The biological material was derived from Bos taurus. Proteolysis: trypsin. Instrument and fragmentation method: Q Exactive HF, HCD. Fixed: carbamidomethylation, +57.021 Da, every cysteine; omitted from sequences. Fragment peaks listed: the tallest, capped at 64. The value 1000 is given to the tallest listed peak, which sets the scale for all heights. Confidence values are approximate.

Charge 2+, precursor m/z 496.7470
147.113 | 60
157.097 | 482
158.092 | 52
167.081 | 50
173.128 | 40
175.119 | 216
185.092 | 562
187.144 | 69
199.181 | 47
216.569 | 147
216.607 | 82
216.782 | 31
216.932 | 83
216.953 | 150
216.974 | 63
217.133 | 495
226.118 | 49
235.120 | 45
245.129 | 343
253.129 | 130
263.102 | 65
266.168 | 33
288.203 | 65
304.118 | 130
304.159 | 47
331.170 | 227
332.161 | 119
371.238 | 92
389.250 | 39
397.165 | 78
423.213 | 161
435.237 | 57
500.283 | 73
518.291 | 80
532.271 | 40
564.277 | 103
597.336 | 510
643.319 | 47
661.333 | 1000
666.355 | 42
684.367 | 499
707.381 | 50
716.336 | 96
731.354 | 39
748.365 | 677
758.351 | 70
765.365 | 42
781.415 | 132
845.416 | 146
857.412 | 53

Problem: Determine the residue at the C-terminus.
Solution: Arginine [R].

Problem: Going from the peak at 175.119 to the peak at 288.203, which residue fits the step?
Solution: The distance between the peaks is 113.084, which fits the residue mass of leucine or isoleucine (L/I), 113.084.

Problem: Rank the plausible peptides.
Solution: FPSPEM(+15.99)IR
Reliability: 0.99

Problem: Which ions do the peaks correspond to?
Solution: 157.097: internal PS-28 | 158.092: y1-17 | 167.081: internal PS-18 | 175.119: y1 | 185.092: internal PS | 217.133: a2 | 245.129: b2 | 288.203: y2 | 331.170: y5^2+ | 332.161: b3 | 371.238: y3-64 | 423.213: y7^2+ | 435.237: y3 | 500.283: y4-64 | 564.277: y4 | 597.336: y5-64 | 643.319: y5-18 | 661.333: y5 | 684.367: y6-64 | 748.365: y6 | 781.415: y7-64 | 845.416: y7

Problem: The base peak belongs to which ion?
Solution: The m/z 661.333 peak is y5, meaning the last 5 residues (PEMIR), charge 1+.

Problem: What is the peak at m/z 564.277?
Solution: Assignment for m/z 564.277: y4, i.e. the last 4 residues (EMIR), charge 1+.

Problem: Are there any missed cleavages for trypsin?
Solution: None present.